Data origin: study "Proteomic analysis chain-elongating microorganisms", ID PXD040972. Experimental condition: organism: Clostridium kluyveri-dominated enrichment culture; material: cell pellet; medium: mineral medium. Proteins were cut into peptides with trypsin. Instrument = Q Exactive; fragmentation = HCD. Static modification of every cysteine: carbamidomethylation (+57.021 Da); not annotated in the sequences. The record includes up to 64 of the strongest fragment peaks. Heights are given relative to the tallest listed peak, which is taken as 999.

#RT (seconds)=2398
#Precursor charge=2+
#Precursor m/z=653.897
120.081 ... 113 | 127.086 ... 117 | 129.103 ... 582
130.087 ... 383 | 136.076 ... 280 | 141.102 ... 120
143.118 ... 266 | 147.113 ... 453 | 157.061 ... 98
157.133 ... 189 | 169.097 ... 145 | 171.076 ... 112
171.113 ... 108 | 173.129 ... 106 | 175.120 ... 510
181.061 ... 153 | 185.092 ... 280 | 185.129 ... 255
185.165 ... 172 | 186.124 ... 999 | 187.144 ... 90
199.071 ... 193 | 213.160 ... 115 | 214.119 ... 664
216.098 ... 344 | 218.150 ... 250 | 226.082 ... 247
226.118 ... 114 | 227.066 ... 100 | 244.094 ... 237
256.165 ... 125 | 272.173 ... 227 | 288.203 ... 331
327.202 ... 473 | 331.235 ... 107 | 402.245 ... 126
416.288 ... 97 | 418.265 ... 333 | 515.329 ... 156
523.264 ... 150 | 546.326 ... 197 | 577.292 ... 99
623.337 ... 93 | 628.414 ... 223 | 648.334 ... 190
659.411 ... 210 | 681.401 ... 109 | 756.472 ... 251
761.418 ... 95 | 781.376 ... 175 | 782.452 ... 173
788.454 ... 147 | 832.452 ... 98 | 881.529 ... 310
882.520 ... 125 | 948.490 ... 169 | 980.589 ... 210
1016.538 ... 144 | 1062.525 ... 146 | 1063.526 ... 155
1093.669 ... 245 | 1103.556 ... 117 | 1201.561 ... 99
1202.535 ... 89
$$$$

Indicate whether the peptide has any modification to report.
Nope.

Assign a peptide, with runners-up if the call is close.
  NVLVVTHQGVIK (firm, 99%)

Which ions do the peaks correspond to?
129.103 y1-18 | 130.087 y1-17 | 147.113 y1 | 186.124 a2 | 214.119 b2 | 327.202 b3 | 416.288 y4 | 681.401 y6 | 782.452 y7 | 881.529 y8 | 980.589 y9 | 1093.669 y10
Probable second peptide in the scan: GLENHQLIINR/2 at m/z 653.86, with 171.113 b2 | 175.120 y1 | 402.245 y3 | 515.329 y4 | 628.414 y5 | 756.472 y6